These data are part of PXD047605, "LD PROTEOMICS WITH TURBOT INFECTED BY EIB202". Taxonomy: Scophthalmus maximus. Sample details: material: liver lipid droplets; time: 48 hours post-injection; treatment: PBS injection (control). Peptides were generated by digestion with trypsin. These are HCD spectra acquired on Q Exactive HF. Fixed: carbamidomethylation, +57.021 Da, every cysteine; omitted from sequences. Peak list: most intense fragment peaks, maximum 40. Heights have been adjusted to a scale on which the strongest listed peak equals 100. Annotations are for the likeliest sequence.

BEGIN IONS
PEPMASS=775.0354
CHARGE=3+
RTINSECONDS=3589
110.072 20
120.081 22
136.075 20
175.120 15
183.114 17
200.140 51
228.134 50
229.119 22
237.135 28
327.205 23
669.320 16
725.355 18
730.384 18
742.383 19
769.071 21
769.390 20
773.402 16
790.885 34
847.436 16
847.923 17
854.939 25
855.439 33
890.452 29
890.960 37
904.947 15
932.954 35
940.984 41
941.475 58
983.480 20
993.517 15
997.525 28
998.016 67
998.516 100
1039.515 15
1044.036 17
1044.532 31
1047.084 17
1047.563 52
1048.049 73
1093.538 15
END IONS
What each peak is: 110.072 (imm. H) | 120.081 (imm. F) | 175.120 (y1) | 229.119 (b2) | 725.355 (y12^2+) | 790.885 (y13^2+) | 847.436 (y14^2+) | 932.954 (y16^2+) | 983.480 (y17^2+) | 1093.538 (y9)
Match: LDETGNLMINEGHFFSETIR
Confidence in the match: 90%
Monoisotopic mass: 2322.0950 Da
Explained intensity: 18%
Bonds covered: 8 of 19
Precursor neutral mass: 2322.084 Da
Order not shown by the fragments: L1-D2, G5-N6, I9-E11, G12-I19